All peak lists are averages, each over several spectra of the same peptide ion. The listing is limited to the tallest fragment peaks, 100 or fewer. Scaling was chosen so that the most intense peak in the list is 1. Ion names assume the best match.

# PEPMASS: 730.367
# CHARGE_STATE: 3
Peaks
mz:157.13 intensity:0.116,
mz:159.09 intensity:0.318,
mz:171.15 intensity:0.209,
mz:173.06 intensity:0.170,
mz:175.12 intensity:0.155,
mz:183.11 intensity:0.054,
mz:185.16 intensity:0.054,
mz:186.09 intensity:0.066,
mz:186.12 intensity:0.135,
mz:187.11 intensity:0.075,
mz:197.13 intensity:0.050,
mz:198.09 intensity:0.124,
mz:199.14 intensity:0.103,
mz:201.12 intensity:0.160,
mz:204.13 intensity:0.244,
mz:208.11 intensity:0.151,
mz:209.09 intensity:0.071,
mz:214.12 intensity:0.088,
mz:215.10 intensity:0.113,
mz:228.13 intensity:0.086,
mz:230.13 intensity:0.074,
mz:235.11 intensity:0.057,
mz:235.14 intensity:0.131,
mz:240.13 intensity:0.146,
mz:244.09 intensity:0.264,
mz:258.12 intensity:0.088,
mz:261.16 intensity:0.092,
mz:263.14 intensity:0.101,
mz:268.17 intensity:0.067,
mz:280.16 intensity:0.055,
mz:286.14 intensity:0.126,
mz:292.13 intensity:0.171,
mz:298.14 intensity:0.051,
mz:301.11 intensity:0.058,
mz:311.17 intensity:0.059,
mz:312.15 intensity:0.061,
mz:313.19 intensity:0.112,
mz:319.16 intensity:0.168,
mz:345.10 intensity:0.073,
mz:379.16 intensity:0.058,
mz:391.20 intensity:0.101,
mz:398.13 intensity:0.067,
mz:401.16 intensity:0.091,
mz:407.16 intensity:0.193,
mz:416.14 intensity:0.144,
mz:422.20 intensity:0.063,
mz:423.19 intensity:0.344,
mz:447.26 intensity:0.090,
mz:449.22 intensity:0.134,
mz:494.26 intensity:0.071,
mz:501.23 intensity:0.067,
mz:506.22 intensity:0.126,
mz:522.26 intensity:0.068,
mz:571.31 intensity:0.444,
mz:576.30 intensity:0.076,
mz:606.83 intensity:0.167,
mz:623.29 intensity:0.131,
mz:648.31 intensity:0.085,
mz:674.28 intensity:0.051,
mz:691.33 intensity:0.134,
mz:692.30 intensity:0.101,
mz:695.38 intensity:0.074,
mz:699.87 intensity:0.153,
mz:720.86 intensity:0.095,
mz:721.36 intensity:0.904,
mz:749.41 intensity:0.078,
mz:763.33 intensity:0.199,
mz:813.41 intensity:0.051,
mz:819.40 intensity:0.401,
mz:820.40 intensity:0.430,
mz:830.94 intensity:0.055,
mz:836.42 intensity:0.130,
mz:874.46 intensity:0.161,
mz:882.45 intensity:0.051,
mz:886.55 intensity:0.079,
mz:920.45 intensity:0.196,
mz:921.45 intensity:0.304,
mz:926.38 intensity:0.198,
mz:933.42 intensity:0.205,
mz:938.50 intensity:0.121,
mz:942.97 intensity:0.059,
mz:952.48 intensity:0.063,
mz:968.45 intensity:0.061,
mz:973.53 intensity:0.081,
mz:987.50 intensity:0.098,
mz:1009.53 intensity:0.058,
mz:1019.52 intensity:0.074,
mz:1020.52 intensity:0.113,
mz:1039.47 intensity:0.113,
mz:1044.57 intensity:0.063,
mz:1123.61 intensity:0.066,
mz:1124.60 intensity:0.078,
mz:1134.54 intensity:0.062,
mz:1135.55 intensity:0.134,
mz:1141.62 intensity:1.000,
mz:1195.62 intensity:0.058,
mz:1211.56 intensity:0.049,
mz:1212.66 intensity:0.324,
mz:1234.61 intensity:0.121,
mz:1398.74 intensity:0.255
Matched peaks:
y2 204.13
y3 319.16
y4 447.26
y5 576.30
y8 874.46
y9 973.53
y10 1044.57
y11 1141.62
y11^2 571.31
y12 1212.66
y12^2 606.83
y13 1398.74
y13^2 699.87
y14^2 749.41
y15^2 830.94
y18^2 952.48
b2 173.06
b3 286.14
b4 401.16
y2-H2O 186.12
y2-NH3 187.11
y11-H2O 1123.61
y11-NH3 1124.60
y12-NH3 1195.62
b7-H2O 674.28
int(APA) 240.13
int(DGA) 244.09
int(PAV) 268.17
int(GAY) 292.13
int(GAYV) 391.20
int(DGAY) 407.16
int(YVW) 449.22
immonium W 159.09
Proposed peptides:
1. GDIDGAYVWAPAVNALEKDGK (confident)
Mods: none | Chemical formula: C98H149N25O32 | Intensity explained: 40% | Backbone bonds with an ion: 15 of 20 | Species: Escherichia coli | Order not fixed by the main ion series: G1-D2, G5-A6, N14-L16, G20-K21

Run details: The sample material stems from Escherichia coli. MS2 fragmentation method: HCD.